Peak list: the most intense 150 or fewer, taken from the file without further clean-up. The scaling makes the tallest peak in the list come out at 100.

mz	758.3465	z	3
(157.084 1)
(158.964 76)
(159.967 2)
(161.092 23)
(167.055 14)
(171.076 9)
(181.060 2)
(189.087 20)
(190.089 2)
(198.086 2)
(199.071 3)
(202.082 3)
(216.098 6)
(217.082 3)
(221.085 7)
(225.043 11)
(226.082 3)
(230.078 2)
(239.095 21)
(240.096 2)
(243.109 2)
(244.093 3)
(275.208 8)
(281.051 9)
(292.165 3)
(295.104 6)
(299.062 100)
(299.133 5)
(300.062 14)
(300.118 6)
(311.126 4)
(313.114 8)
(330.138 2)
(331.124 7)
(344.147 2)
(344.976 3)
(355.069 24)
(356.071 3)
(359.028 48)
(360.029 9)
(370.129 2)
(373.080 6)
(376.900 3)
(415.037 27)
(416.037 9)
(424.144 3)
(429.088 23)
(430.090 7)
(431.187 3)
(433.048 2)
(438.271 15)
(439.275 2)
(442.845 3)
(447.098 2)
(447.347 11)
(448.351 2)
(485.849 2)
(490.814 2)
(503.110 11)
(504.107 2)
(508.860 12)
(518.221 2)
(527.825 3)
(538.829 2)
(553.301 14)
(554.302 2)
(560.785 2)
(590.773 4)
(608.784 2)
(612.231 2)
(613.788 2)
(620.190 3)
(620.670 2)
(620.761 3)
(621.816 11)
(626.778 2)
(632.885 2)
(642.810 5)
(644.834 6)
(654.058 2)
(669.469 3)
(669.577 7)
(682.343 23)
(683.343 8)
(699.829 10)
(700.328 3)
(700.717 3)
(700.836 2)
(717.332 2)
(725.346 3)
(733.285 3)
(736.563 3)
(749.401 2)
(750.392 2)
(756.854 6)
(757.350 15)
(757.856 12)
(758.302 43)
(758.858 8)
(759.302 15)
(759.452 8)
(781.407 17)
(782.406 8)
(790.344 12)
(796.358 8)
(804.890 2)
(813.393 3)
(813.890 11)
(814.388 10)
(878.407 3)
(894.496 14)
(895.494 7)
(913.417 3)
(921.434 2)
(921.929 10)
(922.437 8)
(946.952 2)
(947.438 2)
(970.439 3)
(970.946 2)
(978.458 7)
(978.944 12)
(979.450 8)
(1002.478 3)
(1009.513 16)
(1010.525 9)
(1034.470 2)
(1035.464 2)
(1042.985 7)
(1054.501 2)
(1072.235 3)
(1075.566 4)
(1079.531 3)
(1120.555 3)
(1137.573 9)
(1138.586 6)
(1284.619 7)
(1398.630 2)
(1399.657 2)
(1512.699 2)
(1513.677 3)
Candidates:
* TSQNSELN(+0.98)NM(+15.99)QDLVEDYKK (0.80)
* TSQNSELNN(+0.98)M(+15.99)QDLVEDYKK (0.15)
The site of the modification is ambiguous.
Fragment assignments under the best match:
y2: 275.208
y3: 438.271
y4: 553.301
y5: 682.343
y6: 781.407
y7: 894.496
y8: 1009.513
y9: 1137.573
y10: 1284.619
y10²⁺: 642.810
y11: 1398.630
y11²⁺: 699.829
y12: 1513.677
y13²⁺: 813.890
y14²⁺: 878.407
y15²⁺: 921.929
y16²⁺: 978.944
y17²⁺: 1042.985
b2: 189.087
b4: 431.187
b5: 518.221
y9-NH3: 1120.555
y9-NH3²⁺: 560.785
y13-H2O²⁺: 804.890
y15-NH3²⁺: 913.417
y16-CH4SO²⁺: 946.952
y16-NH3²⁺: 970.439
y17-NH3²⁺: 1034.470
b2-H2O: 171.076
b3-H2O: 299.133
b3-NH3: 300.118
a2: 161.092
internal NSE-H2O: 313.114
internal SQN: 330.138
internal NSE: 331.124
internal VED: 344.147
b2 13C: 190.089
y3 13C: 439.275
y4 13C: 554.302
y5 13C: 683.343
y11²⁺ 13C: 700.328
y6 13C: 782.406
y13²⁺ 13C: 814.388
y7 13C: 895.494
y15²⁺ 13C: 922.437
y16-NH3²⁺ 13C: 970.946
y16²⁺ 13C: 979.450
y8 13C: 1010.525
y9 13C: 1138.586

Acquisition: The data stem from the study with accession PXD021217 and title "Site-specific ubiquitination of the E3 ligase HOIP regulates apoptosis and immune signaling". This sample is of Homo sapiens origin. The sample: strain: HEK293T; material: cells; extract: GST-linear TUBE pulldown, in-gel tryptic digest. The sample was digested using trypsin. Precursors were fragmented using HCD; instrument: Q Exactive.